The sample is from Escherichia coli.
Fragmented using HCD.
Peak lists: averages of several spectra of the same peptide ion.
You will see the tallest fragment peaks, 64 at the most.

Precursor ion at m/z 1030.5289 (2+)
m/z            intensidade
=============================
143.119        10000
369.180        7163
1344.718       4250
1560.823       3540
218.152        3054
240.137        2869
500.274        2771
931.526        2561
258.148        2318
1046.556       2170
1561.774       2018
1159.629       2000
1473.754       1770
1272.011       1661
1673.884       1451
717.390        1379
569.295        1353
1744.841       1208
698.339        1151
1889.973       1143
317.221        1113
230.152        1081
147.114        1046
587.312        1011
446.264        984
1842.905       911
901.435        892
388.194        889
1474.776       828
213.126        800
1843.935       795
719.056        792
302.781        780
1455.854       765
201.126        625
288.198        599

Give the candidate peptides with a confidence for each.
1. IS(cam)ELSEGQIDTLRDEVAK (prob. 99%)

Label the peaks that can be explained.
147.114 y1 | 201.126 y2-NH3 | 218.152 y2 | 230.152 a2 | 240.137 b2-H2O | 258.148 b2 | 317.221 y3 | 369.180 b3-H2O | 446.264 y4 | 500.274 b4 | 569.295 b5-H2O | 587.312 b5 | 698.339 b6-H2O | 717.390 y6 | 901.435 b8 | 931.526 y8 | 1046.556 y9 | 1159.629 y10 | 1344.718 y12 | 1473.754 y13 | 1474.776 y13 13C | 1560.823 y14 | 1673.884 y15 | 1842.905 b16 | 1843.935 b16 13C

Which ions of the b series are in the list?
b2, b4, b5, b8 and b16.

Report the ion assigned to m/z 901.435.
The signal at m/z 901.435 corresponds to b8, namely the first 8 residues (ISELSEGQ), charge 1+.